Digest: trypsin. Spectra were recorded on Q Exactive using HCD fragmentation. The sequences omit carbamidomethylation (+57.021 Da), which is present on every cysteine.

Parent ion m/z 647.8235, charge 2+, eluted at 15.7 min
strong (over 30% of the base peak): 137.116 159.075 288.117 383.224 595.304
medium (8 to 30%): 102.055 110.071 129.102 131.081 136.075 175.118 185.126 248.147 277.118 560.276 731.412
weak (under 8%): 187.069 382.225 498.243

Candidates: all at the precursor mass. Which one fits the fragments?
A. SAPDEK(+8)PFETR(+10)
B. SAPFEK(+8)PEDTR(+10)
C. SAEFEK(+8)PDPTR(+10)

SAEFEK(+8)PDPTR(+10) (C).

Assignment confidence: firm
Explained peaks: {"102.055": "immonium E", "131.081": "a2+", "159.075": "b2+", "185.126": "y1+", "277.118": "int EF", "288.117": "b3+", "383.224": "y3+", "560.276": "y9-NH3++", "595.304": "y5+", "731.412": "y6+"}